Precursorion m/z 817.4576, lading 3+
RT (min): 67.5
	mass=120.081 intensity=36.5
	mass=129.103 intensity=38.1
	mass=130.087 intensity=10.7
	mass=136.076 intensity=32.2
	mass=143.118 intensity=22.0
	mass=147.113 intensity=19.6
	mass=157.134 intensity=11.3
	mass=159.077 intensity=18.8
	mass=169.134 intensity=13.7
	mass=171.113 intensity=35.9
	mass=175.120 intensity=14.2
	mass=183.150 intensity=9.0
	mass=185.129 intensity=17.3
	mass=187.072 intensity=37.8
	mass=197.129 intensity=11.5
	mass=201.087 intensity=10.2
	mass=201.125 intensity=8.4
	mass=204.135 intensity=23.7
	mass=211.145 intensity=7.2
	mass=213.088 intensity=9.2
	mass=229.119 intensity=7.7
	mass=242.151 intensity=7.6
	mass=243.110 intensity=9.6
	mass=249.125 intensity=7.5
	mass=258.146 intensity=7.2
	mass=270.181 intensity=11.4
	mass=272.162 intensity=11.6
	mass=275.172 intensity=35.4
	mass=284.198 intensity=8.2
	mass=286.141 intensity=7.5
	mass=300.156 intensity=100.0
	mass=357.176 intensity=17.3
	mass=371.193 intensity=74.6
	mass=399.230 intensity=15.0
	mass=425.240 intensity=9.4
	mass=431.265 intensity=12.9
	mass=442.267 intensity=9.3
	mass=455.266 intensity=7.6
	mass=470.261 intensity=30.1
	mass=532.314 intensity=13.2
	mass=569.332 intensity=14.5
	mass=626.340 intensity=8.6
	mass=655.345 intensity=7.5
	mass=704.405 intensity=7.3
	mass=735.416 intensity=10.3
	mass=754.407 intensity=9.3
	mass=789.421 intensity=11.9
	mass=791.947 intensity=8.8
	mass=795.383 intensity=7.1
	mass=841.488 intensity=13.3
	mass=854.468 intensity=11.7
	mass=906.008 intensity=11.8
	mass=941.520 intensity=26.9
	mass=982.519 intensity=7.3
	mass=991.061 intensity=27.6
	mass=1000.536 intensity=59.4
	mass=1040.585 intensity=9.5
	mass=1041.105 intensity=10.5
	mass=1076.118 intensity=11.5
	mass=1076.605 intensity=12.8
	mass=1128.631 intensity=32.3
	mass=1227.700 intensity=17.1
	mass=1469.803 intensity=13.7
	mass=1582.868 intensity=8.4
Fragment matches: [(300.156, "b3+"), (371.193, "b4+"), (1000.536, "y10+"), (129.103, "y1-H2O+"), (187.072, "b2+"), (171.113, "internal AV"), (275.172, "y3+"), (1128.631, "y11+"), (470.261, "b5+"), (991.061, "y19++"), (941.520, "y18++"), (204.135, "y2+"), (143.118, "internal AV-CO"), (147.113, "y1+"), (159.077, "a2+"), (185.129, "internal AI"), (1227.700, "y12+"), (569.332, "b6+"), (1469.803, "y14+"), (841.488, "y16++"), (532.314, "y6+"), (431.265, "y5+"), (906.008, "y17++"), (272.162, "a3+"), (1076.118, "y21++"), (270.181, "internal AVV"), (157.134, "internal AI-CO"), (130.087, "y1-NH3+"), (735.416, "y14++"), (201.087, "internal AE"), (243.110, "internal NQ"), (1040.585, "y20++"), (442.267, "a5+"), (791.947, "y15++"), (201.125, "internal EV-CO"), (1582.868, "y15+"), (284.198, "internal IAV"), (229.119, "internal EV"), (455.266, "internal VLNQ"), (982.519, "y10-H2O+"), (258.146, "y3-NH3+")]
Call: DAIAVVAEVLNQVKPEEITGVAGK [confident]
Theoretical neutral mass: 2449.3428 Da
Matched intensity: 75%
Cleavages seen: 17 of 23

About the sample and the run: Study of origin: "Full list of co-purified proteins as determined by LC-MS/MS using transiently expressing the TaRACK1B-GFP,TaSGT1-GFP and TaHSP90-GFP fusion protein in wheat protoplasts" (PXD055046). The sample was obtained from Triticum aestivum. Experimental condition: material: protoplasts; genotype: transient expression of TaSGT1-GFP; treatment: bait TaSGT1-GFP; time: 16 h after transfection; extract: immunoprecipitation eluate. Proteins were subjected to digestion with trypsin. How were the ions fragmented? By HCD.